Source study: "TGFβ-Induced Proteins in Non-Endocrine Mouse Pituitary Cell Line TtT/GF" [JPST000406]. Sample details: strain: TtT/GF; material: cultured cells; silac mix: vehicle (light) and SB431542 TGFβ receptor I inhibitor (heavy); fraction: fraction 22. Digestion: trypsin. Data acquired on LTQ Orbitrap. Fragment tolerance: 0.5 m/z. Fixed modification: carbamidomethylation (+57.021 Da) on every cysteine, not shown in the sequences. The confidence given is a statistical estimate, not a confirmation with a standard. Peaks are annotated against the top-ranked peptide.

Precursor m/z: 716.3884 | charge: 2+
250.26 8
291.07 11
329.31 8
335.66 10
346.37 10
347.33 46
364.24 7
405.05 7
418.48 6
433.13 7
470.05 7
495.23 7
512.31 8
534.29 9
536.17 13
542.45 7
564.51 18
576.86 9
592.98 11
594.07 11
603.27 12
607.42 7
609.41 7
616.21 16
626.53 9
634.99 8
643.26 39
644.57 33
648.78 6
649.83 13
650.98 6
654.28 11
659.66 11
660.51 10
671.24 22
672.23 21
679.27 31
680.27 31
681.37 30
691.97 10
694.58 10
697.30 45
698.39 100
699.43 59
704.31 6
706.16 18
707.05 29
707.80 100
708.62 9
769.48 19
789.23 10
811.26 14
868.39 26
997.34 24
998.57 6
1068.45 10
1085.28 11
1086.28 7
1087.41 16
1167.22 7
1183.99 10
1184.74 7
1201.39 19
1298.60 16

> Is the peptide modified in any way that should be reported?
Yes. Mods: a heavy SILAC label on K9 and a heavy SILAC label on K12.

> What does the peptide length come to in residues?
12 residues in total.

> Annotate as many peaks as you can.
mz,ion
250.26,y2
347.33,y3
609.41,y5
769.48,y6
868.39,y7
997.34,y8
364.24,b3
564.51,b5
329.31,y3-H2O
607.42,y10-H2O^2
346.37,b3-H2O
536.17,a5
1068.45,y9 or b9-NH3
707.80,parent-H2O^2

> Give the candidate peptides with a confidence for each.
LSYAEVCQK[Label:13C(6)]PPK[Label:13C(6)]
Probability correct: 0.99

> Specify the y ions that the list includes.
y2, y3, y5, y6, y7 and y8.

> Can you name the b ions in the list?
b3 and b5.

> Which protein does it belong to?
La-related protein 4 (Larp4, Q8BWW4), residues 612 to 623.